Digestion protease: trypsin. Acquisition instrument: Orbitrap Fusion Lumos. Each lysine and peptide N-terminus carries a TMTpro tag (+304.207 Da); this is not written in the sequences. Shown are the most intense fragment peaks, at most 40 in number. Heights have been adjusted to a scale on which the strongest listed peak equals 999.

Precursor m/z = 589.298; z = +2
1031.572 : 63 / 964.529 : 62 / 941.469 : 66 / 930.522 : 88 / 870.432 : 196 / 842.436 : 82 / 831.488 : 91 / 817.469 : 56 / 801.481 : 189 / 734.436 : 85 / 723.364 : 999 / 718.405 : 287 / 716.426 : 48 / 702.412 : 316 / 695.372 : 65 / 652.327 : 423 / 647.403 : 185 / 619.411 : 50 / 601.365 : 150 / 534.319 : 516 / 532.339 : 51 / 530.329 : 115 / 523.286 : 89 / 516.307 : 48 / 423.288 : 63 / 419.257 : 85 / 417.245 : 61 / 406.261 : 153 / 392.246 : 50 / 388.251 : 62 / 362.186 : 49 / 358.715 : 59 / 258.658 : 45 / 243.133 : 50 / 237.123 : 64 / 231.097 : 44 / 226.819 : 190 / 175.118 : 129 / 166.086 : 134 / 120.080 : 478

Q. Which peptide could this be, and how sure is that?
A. SMEAFAAF
Confidence: near certain

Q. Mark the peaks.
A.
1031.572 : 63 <unknown> / 964.529 : 62 <unknown> / 941.469 : 66 <b6+> / 930.522 : 88 <unknown> / 870.432 : 196 <b5+> / 842.436 : 82 <a5+> / 831.488 : 91 <unknown> / 817.469 : 56 <unknown> / 801.481 : 189 <unknown> / 734.436 : 85 <unknown> / 723.364 : 999 <b4+> / 718.405 : 287 <unknown> / 716.426 : 48 <unknown> / 702.412 : 316 <unknown> / 695.372 : 65 <a4+> / 652.327 : 423 <b3+> / 647.403 : 185 <unknown> / 619.411 : 50 <unknown> / 601.365 : 150 <unknown> / 534.319 : 516 <unknown> / 532.339 : 51 <unknown> / 530.329 : 115 <unknown> / 523.286 : 89 <b2+> / 516.307 : 48 <unknown> / 423.288 : 63 <unknown> / 419.257 : 85 <unknown> / 417.245 : 61 <unknown> / 406.261 : 153 <unknown> / 392.246 : 50 <b1+> / 388.251 : 62 <unknown> / 362.186 : 49 <unknown> / 358.715 : 59 <unknown> / 258.658 : 45 <unknown> / 243.133 : 50 <unknown> / 237.123 : 64 <y2+> / 231.097 : 44 <unknown> / 226.819 : 190 <unknown> / 175.118 : 129 <unknown> / 166.086 : 134 <y1+> / 120.080 : 478 <Imm-F>

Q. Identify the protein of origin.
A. ATP synthase subunit alpha (atpA, Q6MGM5), residues 393 to 400.